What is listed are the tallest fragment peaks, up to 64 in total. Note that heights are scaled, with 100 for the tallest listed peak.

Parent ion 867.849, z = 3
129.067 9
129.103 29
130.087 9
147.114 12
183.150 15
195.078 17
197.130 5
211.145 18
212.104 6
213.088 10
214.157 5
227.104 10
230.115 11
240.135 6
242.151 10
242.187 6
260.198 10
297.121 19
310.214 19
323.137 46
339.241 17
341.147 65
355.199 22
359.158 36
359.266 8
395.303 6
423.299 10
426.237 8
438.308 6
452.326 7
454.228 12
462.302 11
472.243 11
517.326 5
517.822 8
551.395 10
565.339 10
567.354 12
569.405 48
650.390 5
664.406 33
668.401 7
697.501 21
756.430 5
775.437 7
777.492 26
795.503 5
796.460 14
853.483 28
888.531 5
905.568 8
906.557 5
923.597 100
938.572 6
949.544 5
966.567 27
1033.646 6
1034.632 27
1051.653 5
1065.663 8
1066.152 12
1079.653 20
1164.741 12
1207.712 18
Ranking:
#1 ETQIPLKLDTQGLLQPEKPIVLK, 0.90
Modified residues: none; Calculated mass: 2600.5153 Da; Bonds covered: 10 of 22; Protein's organism: Homo sapiens; Precursor neutral mass: 2600.525 Da; Residues whose order the peaks leave open: E1-Q3, P5-L13, P16-E17, P19-I20
Explained peaks:
129.067 9 ?
129.103 29 y1-H2O
130.087 9 y1-NH3
147.114 12 y1
183.150 15 int. IP-CO
195.078 17 ?
197.130 5 ?
211.145 18 int. IP
212.104 6 int. TQ-H2O
213.088 10 b2-H2O
214.157 5 int. QI-CO
227.104 10 int. PE
230.115 11 int. TQ
240.135 6 ?
242.151 10 int. QI
242.187 6 y2-H2O
260.198 10 y2
297.121 19 ?
310.214 19 int. PIV
323.137 46 ?
339.241 17 int. PLK
341.147 65 b3-H2O
355.199 22 int. PEK
359.158 36 b3
359.266 8 y3
395.303 6 ?
423.299 10 int. PIVL
426.237 8 ?
438.308 6 int. KPIV
452.326 7 int. IPLK
454.228 12 b4-H2O
462.302 11 y8++
472.243 11 b4
517.326 5 y9-H2O++
517.822 8 y9-NH3++
551.395 10 ?
565.339 10 int. PEKPI
567.354 12 int. PLKLD
569.405 48 y5
650.390 5 ?
664.406 33 int. PEKPIV
668.401 7 int. PLKLDT
697.501 21 y6
756.430 5 ?
775.437 7 ?
777.492 26 ?
795.503 5 ?
796.460 14 ?
853.483 28 ?
888.531 5 ?
905.568 8 ?
906.557 5 ?
923.597 100 y8
938.572 6 ?
949.544 5 ?
966.567 27 ?
1033.646 6 y9-H2O
1034.632 27 y9-NH3
1051.653 5 y9
1065.663 8 y19++
1066.152 12 ?
1079.653 20 ?
1164.741 12 y10
1207.712 18 ?

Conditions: In terms of species, the sample is from Homo sapiens. Enzymatic digestion was performed using trypsin. Fragmentation method: HCD.